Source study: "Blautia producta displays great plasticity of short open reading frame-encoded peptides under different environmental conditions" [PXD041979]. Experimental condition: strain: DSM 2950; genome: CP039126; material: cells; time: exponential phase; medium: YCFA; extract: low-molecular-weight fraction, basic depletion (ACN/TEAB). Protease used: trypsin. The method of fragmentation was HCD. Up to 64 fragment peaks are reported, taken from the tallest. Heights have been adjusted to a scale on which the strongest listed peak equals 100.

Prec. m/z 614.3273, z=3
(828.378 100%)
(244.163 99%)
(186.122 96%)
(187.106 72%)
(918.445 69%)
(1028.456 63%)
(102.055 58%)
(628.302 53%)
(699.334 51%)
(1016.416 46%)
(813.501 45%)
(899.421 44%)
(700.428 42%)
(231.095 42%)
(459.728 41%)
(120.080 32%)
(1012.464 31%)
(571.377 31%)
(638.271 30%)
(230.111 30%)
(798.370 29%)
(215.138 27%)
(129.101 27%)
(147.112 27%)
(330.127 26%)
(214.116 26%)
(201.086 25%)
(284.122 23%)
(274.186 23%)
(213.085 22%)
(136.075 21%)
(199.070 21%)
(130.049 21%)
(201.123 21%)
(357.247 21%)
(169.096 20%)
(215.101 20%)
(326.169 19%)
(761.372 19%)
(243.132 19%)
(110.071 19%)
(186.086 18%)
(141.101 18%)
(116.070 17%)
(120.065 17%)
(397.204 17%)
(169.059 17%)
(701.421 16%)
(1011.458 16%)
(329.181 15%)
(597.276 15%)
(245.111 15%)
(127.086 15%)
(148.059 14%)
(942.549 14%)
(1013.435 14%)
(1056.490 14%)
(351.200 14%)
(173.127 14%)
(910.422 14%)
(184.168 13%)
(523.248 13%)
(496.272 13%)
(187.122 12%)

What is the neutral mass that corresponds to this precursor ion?
1839.960 Da, the result of (m/z minus 1.00728) times 3.

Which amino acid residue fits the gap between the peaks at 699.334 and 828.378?
The residue matching the gap of 129.044 is glutamate (E), residue mass 129.043.

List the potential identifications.
NRLEDAEAELETLLPK (99%)

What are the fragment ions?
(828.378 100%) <b(7)>
(244.163 99%) <y(2)>
(186.122 96%) <n/a>
(187.106 72%) <n/a>
(918.445 69%) <n/a>
(1028.456 63%) <b(9)>
(102.055 58%) <imm. E>
(628.302 53%) <b(5)>
(699.334 51%) <b(6)>
(1016.416 46%) <n/a>
(813.501 45%) <y(7)>
(899.421 44%) <b(8)>
(700.428 42%) <y(6)>
(231.095 42%) <n/a>
(459.728 41%) <n/a>
(120.080 32%) <n/a>
(1012.464 31%) <n/a>
(571.377 31%) <y(5)>
(638.271 30%) <n/a>
(230.111 30%) <n/a>
(798.370 29%) <n/a>
(215.138 27%) <n/a>
(129.101 27%) <y(1)-18>
(147.112 27%) <y(1)>
(330.127 26%) <internal EAE>
(214.116 26%) <n/a>
(201.086 25%) <n/a>
(284.122 23%) <n/a>
(274.186 23%) <n/a>
(213.085 22%) <n/a>
(136.075 21%) <n/a>
(199.070 21%) <n/a>
(130.049 21%) <n/a>
(201.123 21%) <n/a>
(357.247 21%) <y(3)>
(169.096 20%) <n/a>
(215.101 20%) <n/a>
(326.169 19%) <n/a>
(761.372 19%) <n/a>
(243.132 19%) <n/a>
(110.071 19%) <n/a>
(186.086 18%) <n/a>
(141.101 18%) <n/a>
(116.070 17%) <n/a>
(120.065 17%) <n/a>
(397.204 17%) <n/a>
(169.059 17%) <n/a>
(701.421 16%) <n/a>
(1011.458 16%) <n/a>
(329.181 15%) <n/a>
(597.276 15%) <n/a>
(245.111 15%) <n/a>
(127.086 15%) <n/a>
(148.059 14%) <n/a>
(942.549 14%) <y(8)>
(1013.435 14%) <n/a>
(1056.490 14%) <n/a>
(351.200 14%) <n/a>
(173.127 14%) <n/a>
(910.422 14%) <n/a>
(184.168 13%) <n/a>
(523.248 13%) <n/a>
(496.272 13%) <n/a>
(187.122 12%) <n/a>